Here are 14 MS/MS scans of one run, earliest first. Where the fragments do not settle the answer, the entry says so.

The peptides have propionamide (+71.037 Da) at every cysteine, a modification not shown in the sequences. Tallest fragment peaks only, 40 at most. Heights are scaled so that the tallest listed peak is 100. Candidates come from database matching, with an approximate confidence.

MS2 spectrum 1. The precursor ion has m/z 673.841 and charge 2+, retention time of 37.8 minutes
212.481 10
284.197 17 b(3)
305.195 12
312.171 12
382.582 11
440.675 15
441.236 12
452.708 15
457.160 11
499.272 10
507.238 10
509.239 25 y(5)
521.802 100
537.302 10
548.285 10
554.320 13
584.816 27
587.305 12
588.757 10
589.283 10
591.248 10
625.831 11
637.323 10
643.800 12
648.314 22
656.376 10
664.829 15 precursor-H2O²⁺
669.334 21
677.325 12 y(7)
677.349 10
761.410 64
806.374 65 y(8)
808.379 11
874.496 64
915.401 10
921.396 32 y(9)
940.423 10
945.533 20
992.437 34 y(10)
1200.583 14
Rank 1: GILAADES[Dehydrated]VGSM[Oxidation]AK
Estimated confidence: 0.35

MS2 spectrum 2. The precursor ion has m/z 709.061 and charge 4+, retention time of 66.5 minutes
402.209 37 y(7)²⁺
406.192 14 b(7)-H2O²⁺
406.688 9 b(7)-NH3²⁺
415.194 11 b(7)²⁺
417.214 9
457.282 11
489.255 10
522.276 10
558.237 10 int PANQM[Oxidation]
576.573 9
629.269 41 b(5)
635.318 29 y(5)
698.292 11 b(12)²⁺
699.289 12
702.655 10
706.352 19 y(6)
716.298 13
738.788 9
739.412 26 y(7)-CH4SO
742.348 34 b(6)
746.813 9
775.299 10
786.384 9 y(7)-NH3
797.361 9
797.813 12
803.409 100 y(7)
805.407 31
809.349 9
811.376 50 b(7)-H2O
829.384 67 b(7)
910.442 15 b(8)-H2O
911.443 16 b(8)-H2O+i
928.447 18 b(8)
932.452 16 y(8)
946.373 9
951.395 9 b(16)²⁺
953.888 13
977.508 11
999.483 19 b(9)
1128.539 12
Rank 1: AYHEQLSVAEITNACFEPANQM[Oxidation]VK with an iron(III) ion in place of three protons (+52.911 Da); the site is not settled
Estimated confidence: 0.40

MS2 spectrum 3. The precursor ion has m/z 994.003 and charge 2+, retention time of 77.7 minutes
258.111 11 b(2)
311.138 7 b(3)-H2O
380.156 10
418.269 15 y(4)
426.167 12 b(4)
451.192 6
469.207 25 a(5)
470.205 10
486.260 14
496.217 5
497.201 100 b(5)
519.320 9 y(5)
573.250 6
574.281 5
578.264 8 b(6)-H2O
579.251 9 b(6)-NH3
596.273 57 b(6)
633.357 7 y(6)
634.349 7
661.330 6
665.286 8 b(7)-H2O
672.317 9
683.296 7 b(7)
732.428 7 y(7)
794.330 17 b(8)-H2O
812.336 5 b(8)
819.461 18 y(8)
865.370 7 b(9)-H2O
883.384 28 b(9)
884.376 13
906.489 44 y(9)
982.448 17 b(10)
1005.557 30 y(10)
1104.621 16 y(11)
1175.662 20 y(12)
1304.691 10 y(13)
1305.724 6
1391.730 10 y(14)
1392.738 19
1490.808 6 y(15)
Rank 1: EQAN[Ammonia-loss]AVSEAVVSSVNTVATK
Estimated confidence: 0.75

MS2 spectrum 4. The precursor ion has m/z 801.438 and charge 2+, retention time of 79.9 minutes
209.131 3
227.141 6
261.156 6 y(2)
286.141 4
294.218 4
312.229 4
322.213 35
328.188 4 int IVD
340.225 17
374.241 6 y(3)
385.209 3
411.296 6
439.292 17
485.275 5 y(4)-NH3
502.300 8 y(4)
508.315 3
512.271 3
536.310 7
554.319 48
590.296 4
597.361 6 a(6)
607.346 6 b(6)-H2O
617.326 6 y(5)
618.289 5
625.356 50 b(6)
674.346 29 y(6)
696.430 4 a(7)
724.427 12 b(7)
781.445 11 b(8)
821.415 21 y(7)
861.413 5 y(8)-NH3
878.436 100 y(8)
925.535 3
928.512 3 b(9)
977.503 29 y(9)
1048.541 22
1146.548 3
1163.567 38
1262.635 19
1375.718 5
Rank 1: LT[Dehydrated]IVDTVGFGDQINK
Estimated confidence: 0.35
Other contenders: LTIVDT[Dehydrated]VGFGDQINK, 0.30; LTIVD[Dehydrated]TVGFGDQINK, 0.20

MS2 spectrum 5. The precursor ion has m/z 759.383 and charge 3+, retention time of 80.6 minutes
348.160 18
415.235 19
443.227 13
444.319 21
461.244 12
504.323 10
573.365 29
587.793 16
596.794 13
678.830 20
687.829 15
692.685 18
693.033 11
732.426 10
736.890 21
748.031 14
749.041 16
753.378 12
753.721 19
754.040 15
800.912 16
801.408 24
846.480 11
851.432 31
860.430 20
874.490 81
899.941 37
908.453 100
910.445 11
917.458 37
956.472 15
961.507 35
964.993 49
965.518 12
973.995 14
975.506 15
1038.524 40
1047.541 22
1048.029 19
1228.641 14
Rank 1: not identified

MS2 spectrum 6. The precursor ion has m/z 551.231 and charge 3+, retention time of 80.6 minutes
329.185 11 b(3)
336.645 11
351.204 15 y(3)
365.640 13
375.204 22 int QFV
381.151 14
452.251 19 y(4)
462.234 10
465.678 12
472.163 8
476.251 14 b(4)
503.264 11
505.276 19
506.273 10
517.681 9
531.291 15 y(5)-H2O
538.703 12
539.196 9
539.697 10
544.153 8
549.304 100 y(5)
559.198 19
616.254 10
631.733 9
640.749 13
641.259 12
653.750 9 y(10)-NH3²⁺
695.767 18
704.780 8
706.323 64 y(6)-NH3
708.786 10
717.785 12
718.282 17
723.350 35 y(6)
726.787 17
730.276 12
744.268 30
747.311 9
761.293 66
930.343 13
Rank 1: SIQFVDWCPTGFK + an iron(III) ion in place of three protons (+52.911 Da) (site open)
Estimated confidence: 0.90

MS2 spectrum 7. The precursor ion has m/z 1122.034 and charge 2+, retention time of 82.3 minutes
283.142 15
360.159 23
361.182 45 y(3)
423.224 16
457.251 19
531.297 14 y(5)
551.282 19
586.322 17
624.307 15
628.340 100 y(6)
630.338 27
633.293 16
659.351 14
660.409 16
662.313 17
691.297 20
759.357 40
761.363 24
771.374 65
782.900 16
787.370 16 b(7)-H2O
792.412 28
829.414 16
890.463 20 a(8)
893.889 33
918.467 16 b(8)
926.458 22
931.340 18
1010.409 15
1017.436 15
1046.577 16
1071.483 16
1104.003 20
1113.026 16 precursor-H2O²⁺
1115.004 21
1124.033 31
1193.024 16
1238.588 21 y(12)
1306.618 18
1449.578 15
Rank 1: [Formyl]-DLYANTVLSGGTTMYPGIADR
Estimated confidence: 0.25
Other contenders: DLYANT[Formyl]VLSGGTTMYPGIADR, 0.10

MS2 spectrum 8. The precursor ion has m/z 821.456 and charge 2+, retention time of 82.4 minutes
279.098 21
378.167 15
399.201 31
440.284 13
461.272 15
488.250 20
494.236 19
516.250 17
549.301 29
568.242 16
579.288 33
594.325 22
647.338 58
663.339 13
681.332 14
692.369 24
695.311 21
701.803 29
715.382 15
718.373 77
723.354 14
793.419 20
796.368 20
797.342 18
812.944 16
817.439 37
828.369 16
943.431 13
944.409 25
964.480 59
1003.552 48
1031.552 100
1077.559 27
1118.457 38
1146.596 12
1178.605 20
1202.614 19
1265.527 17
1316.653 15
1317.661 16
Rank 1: unassigned

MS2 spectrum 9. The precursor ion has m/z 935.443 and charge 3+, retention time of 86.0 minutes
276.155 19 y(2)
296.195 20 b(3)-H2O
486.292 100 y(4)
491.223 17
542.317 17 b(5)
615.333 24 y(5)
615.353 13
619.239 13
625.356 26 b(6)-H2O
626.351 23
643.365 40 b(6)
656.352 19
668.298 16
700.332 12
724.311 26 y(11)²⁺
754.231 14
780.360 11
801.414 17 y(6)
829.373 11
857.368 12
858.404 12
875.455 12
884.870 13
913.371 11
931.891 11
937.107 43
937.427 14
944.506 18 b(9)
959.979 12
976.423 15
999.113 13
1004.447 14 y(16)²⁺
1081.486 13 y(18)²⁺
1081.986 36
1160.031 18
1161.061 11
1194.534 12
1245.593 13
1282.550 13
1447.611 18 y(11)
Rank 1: LTVIDTPGFGDQIN[Deamidated]NENCWEPIEK
Estimated confidence: 0.40
Other contenders: LTVIDTPGFGDQINN[Deamidated]ENCWEPIEK, 0.35; LTVIDTPGFGDQINNEN[Deamidated]CWEPIEK, 0.10; LTVIDTPGFGDQ[Deamidated]INNENCWEPIEK, 0.05

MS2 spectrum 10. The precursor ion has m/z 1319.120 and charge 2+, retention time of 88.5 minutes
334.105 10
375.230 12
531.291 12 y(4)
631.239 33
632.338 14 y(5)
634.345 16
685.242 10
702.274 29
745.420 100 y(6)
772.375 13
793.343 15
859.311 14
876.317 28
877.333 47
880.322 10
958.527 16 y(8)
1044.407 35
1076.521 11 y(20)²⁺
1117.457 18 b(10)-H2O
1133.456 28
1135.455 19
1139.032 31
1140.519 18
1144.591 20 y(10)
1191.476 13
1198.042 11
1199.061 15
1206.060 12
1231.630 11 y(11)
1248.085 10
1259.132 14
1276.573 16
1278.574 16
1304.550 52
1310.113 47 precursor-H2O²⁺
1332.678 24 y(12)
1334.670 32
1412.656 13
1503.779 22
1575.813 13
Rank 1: LNED[Methyl]M[Oxidation]ACSVAGITSDANVLTNELR
Estimated confidence: 0.20
Other contenders: LNE[Methyl]DM[Oxidation]ACSVAGITSDANVLTNELR, 0.15

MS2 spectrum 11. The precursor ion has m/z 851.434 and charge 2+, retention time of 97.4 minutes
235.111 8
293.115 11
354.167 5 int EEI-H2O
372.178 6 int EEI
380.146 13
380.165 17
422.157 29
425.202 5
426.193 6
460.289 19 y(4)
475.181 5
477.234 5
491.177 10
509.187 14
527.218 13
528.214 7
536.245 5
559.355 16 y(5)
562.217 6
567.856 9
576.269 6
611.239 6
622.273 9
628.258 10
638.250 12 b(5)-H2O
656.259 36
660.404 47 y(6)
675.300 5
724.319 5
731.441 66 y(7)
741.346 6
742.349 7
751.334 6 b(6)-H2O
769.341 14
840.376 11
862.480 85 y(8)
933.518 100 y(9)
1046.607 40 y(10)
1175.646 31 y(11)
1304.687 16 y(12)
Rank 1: [Delta:H(2)C(2)]-FSHEEIAMATVTALR
Estimated confidence: 0.80

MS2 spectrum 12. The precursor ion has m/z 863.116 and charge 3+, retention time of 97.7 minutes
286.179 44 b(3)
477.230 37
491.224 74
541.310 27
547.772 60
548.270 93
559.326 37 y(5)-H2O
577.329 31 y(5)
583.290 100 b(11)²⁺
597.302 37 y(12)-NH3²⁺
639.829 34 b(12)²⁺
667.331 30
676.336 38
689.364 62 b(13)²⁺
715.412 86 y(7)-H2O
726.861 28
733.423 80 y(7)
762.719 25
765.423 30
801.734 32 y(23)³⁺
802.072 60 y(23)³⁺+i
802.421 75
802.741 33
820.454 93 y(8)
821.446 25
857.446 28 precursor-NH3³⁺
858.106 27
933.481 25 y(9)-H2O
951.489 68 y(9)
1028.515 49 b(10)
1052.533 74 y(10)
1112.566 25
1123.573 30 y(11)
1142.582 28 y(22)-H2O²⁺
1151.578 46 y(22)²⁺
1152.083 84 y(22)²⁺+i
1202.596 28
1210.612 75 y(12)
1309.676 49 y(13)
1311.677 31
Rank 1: LATPT[Dehydrated]YGDLNHLVSATMSGVTTSLR
Estimated confidence: 0.20
Other contenders: LATPTYGD[Dehydrated]LNHLVSATMSGVTTSLR, 0.15

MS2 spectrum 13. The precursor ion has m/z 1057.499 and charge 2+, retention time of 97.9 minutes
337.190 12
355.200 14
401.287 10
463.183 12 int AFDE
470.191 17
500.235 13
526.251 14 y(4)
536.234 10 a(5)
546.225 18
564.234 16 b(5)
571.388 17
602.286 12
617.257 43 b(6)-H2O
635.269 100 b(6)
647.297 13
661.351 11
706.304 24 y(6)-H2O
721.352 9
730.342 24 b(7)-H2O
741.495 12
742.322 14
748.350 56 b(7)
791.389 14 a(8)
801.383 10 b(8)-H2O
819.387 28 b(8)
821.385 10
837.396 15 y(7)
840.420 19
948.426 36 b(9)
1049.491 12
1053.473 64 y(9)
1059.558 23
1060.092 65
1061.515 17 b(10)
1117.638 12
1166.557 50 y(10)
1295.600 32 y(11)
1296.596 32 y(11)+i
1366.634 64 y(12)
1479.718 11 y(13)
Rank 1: TAFDEAIAELDTLSE[Dehydrated]ESYK
Estimated confidence: 0.60
Other contenders: TAFDEAIAELDT[Dehydrated]LSEESYK, 0.05; TAFDEAIAELDTLS[Dehydrated]EESYK, 0.05

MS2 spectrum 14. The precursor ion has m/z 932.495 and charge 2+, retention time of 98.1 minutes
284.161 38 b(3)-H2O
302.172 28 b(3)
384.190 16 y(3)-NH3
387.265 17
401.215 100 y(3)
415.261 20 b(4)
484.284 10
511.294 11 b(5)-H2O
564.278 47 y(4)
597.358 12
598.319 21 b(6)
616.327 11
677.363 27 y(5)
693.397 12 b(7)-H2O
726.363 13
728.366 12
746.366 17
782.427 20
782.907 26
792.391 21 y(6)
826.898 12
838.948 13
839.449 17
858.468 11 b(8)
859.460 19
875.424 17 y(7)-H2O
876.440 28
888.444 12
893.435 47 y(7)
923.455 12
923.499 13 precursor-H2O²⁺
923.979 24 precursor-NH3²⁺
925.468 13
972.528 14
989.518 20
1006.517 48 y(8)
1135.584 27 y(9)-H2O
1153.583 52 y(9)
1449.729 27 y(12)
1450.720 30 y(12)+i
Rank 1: STLINS[Dehydrated]LFLTDLYPER
Estimated confidence: 0.55

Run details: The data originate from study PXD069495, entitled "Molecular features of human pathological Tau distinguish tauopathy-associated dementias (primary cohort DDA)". The specimen is from Homo sapiens. Conditions of this sample: material: cerebral cortex; clinical group: chronic traumatic encephalopathy; extract: sarkosyl-insoluble fraction. Cleavage enzyme: trypsin. The instrument used was timsTOF Pro.